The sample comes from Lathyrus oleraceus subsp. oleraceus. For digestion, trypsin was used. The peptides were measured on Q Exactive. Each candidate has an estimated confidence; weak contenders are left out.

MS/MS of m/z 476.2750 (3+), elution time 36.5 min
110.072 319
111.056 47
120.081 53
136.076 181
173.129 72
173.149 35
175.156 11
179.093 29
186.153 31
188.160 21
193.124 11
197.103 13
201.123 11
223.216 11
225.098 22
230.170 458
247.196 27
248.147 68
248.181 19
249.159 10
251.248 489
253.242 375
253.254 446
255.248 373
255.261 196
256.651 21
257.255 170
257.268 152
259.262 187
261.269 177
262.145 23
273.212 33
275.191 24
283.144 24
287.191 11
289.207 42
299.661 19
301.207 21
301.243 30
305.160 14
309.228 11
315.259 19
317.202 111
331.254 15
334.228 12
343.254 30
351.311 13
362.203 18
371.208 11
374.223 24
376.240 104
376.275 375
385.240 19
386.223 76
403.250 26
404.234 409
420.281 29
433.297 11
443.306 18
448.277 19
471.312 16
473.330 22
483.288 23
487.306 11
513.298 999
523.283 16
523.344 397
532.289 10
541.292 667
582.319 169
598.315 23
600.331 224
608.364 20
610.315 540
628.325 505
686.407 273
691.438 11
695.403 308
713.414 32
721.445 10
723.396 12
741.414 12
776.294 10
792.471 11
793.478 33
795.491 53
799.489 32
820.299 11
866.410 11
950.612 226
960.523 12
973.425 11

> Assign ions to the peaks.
{"y1 +K[TMT6plex]": 376.28, "y2 +F": 523.34, "y3 +Y": 686.41, "y4 +L": 799.49, "b1 +[TMT6plex]-S": 317.20, "b2 +S": 404.23, "b3 +H": 541.29, "b4 +S": 628.33, "b5 +L": 741.41, "b5++": 371.21, "b2-H2O": 386.22, "b3-H2O": 523.28, "b3-H2O++": 262.15, "b4-H2O": 610.32, "b5-H2O": 723.40, "b5-H2O++": 362.20, "a1": 289.21, "a2": 376.24, "a3": 513.30, "a4": 600.33, "a5": 713.41, "int SL-CO": 173.13, "int SH-CO": 197.10, "int SL": 201.12, "int SH": 225.10, "imm H": 110.07, "imm F": 120.08, "imm Y": 136.08, "whole tag": 230.17}

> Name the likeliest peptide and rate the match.
[TMT6plex]-SSHSLYFK[TMT6plex] (confidence 0.99)

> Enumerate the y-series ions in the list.
y1, y2, y3 and y4.

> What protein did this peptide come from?
Dolichyl-diphosphooligosaccharide--protein glycosyltransferase 48 kDa subunit (KIW84_074332, A0A9D4VS27, Pisum sativum), residues 40 to 47.

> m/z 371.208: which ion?
The annotation at m/z 371.208 is b5++, which stands for the first 5 residues (SSHSL), charge 2+.